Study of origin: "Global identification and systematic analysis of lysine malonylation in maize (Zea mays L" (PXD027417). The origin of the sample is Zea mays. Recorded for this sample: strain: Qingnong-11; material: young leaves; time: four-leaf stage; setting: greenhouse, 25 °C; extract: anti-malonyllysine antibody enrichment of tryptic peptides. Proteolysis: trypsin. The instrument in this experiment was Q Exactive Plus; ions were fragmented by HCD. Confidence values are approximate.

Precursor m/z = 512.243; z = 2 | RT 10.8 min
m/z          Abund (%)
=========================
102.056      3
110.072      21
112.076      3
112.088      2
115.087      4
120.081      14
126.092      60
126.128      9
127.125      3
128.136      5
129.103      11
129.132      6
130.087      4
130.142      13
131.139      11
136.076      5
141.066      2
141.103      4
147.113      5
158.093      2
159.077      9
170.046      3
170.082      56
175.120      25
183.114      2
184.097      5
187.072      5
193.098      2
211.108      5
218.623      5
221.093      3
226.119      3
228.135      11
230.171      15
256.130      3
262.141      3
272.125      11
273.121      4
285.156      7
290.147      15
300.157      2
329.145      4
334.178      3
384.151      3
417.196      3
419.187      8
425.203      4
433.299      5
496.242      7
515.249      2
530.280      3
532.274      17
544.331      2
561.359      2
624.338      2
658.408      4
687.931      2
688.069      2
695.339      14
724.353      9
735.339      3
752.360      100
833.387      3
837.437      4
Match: GK(mal)GYLEDR
How sure: near certain, 99%
Competing matches: none
PTMs: malonylation on K2
Chemical formula: C43H66N12O17
Theoretical neutral mass: 1022.4669 Da
Explained intensity: 37%
Bonds covered: 6 of 7
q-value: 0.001
Precursor neutral mass: 1022.471 Da
Order taken from the database: G1-K2
What each peak is:
102.06  immonium E
112.09  immonium R-NH3
136.08  immonium Y
158.09  y1-NH3
175.12  y1
272.13  b2
273.12  y2-NH3
290.15  y2
329.15  b3
334.18  int GYL
419.19  y3
515.25  y4-NH3
532.27  y4
695.34  y5
735.34  y6-NH3
752.36  y6